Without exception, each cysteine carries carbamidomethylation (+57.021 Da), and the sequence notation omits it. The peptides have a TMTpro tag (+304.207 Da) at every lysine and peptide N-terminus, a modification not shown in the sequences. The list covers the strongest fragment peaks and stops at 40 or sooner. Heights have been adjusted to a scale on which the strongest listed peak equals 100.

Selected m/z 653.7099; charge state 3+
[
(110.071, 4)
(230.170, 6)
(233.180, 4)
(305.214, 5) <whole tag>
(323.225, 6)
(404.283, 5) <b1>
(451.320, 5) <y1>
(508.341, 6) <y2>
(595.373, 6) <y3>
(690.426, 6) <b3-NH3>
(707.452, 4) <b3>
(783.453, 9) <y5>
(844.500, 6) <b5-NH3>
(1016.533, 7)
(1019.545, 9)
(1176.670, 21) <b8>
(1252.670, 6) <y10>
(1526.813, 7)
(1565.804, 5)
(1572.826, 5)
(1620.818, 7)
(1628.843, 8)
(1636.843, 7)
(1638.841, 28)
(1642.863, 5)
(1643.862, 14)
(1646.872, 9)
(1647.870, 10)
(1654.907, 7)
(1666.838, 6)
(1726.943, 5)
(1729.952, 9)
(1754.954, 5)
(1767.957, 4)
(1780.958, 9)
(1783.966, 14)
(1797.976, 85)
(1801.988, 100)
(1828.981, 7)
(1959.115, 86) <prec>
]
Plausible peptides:
  VFRPGLSDSTSGK [90%]
Mods: only the fixed ones | Elemental formula: C74[13C]14H145N19[15N]4O26 | Calculated mass: 1958.1082 Da | Precursor error: -0.2 ppm | Intensity explained: 30% | Protein: Heat shock 70 kDa protein 13 (Hspa13, O35162) | Observed mass: 1958.108 Da | Stretches of unproven order: F2-R3, P4-D8, S9-T10

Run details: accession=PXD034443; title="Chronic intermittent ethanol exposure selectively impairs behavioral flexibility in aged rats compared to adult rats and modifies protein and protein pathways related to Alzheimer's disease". Source organism: Rattus norvegicus. Experimental condition: material: hippocampus; time: aged (70 weeks old at start); tmt mix: ethanol gavage and water gavage rats; fraction: 15. Digestion of the proteins employed trypsin. The peptides were measured on Q Exactive HF.